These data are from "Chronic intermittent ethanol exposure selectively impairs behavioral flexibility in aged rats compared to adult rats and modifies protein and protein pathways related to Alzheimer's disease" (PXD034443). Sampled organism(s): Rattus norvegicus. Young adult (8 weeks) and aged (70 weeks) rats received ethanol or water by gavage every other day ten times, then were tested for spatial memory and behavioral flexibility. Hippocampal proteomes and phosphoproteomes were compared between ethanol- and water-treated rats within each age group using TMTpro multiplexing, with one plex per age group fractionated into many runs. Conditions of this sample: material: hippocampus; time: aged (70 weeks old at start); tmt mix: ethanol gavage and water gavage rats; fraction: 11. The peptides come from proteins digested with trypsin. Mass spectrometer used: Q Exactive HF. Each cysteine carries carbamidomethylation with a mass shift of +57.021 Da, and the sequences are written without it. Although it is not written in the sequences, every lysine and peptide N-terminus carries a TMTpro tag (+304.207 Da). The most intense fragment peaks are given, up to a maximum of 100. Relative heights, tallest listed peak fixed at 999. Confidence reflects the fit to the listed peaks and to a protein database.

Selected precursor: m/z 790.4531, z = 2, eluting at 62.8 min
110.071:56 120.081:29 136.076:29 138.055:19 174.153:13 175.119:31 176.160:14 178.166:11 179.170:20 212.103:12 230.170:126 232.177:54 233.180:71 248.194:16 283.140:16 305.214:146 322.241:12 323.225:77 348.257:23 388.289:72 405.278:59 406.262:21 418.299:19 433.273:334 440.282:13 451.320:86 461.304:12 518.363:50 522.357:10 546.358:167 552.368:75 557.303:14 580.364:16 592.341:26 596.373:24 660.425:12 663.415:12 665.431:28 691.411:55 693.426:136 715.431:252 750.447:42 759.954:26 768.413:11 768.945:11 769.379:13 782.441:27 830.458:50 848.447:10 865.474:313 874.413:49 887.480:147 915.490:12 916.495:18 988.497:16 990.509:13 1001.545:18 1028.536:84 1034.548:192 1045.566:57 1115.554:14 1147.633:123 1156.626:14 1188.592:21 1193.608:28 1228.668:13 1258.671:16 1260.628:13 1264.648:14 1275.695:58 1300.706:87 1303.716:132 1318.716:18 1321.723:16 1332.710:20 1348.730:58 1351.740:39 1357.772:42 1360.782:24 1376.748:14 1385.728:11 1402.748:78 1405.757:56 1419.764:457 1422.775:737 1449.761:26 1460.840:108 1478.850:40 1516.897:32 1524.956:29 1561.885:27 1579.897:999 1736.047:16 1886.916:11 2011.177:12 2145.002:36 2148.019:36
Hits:
1) QIFGDYKT | 0.99
Modified residues: only the fixed ones
Ion assignments: 120.081 [immonium F]; 136.076 [immonium Y]; 305.214 [cleaved tag]; 405.278 [a1]; 433.273 [b1]; 518.363 [a2]; 546.358 [b2]; 552.368 [y2]; 665.431 [a3]; 693.426 [b3]; 715.431 [y3]; 750.447 [b4]; 830.458 [y4]; 848.447 [b5-17]; 865.474 [b5]; 887.480 [y5]; 1028.536 [b6]; 1034.548 [y6]; 1147.633 [y7]; 1460.840 [b7]; 1579.897 [precursor]